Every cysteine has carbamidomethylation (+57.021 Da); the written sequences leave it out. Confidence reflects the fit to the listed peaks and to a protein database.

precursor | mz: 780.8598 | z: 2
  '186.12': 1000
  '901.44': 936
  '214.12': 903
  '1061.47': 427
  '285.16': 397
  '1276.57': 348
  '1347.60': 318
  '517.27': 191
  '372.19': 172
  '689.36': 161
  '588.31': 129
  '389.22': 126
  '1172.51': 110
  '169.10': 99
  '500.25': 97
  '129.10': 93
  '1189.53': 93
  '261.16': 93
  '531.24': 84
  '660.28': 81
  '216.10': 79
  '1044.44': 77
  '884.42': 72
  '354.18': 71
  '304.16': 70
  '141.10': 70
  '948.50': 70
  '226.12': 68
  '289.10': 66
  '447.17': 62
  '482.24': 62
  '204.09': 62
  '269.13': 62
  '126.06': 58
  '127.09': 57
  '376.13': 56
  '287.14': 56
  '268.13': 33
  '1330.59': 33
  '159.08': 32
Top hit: NVASQCPDTAQQNK
How sure: 0.99
Modifications: only the fixed ones; Calculated mass: 1559.6998 Da; Precursor mass error: +3.3 ppm; Backbone bonds with an ion: 10 of 13; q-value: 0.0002; Measured neutral mass: 1559.705 Da
Ions assigned: 129.10 [y1-H2O], 159.08 [int. AS], 186.12 [a2], 214.12 [b2], 216.10 [int. SQ], 261.16 [y2], 268.13 [b3-NH3], 269.13 [int. ASQ-H2O], 285.16 [b3], 287.14 [int. ASQ], 289.10 [int. QC], 354.18 [b4-H2O], 372.19 [b4], 376.13 [int. SQC], 389.22 [y3], 447.17 [int. ASQC], 482.24 [b5-H2O], 500.25 [b5], 517.27 [y4], 531.24 [y9²⁺], 588.31 [y5], 660.28 [b6], 689.36 [y6], 884.42 [y8-NH3], 901.44 [y8], 1044.44 [b10], 1061.47 [y9], 1172.51 [b11], 1189.53 [y10], 1276.57 [y11], 1347.60 [y12]

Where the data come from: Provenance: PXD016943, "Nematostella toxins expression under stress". Taxon: Nematostella vectensis. Experimental condition: material: whole polyps (3 females pooled); strain: North Carolina population; treatment: control (20 °C, normal conditions). The digest was prepared with trypsin. Fragment spectra were generated by HCD and measured on Q Exactive.